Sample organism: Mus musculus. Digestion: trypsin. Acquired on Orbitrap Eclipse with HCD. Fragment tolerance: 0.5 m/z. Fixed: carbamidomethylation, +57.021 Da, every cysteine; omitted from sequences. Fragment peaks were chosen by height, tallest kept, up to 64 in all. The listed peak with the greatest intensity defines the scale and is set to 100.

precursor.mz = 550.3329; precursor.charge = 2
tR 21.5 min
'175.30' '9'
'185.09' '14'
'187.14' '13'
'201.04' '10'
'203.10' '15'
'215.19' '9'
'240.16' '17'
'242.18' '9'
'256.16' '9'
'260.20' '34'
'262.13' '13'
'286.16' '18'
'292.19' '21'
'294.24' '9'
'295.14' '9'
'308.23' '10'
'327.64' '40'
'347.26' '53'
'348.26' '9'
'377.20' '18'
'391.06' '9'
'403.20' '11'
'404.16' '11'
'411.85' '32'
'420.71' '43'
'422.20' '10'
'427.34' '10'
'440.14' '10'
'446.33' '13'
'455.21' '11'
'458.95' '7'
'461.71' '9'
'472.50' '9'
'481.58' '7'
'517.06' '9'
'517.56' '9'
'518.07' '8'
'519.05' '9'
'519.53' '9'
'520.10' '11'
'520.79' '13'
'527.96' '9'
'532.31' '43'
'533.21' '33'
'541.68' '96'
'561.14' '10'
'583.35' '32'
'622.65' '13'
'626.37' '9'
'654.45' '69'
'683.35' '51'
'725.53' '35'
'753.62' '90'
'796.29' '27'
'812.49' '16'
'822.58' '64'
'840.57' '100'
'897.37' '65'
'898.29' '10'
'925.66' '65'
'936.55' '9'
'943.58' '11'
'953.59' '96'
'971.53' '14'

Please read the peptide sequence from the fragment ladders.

For precursor m/z 550.3329 and charge 2+: neutral mass 1098.651 Da.

y series, read from the C-terminus, beginning at water plus a proton (19.018):
y2 260.20: +241.18 = a gap (could be K/Q + L/I, in either order)
y3 347.26: +87.06 = S
y4 446.33: +99.07 = V
y? 943.58: +497.25 = an unresolved gap
From the last y ion to the intact peptide (MH+): 156.08 = R

b series, reading in from the N-terminus, initial value a proton (1.007):
b? 455.21: +454.20 = an unresolved gap
b? 583.35: +128.14 = K/Q
b? 654.45: +71.10 = A
b? 840.57: +186.12 = a gap (could be W, or A + D, or E + G, or S + V, in either order)
b? 953.59: +113.02 = L/I
Delta mass, final b ion to full peptide (MH+ minus water): 128.06 = K/Q

Across the two ladders, b 455.21 to the complement of y 943.58: 298.12 = an unresolved gap

Combined: R(298.12 Da)(K/Q)AVSL(K/Q). These steps give only the mass of each gap. L = Leu or Ile.

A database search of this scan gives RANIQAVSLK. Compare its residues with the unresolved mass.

- ANI: calculated 298.164, observed 298.12
Peptide mass: 1098.651 Da (calculated).

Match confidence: 0.99
Peak labels:
| m/z | ion |
|---|---|
| 840.57 | b(8)+ |
| 953.59 | b(9)+ |
| 541.68 | precursor-H2O++ |
| 654.45 | b(6)+ |
| 347.26 | y(3)+ |
| 260.20 | y(2)+ |
| 583.35 | b(5)+ |
| 812.49 | a(8)+ |
| 446.33 | y(4)+ |
| 943.58 | y(9)+ |
| 455.21 | b(4)+ |
| 427.34 | a(4)+ |
| 936.55 | b(9)-NH3+ |
| 626.37 | a(6)+ |
| 242.18 | y(2)-H2O+ |
| 472.50 | y(9)++ |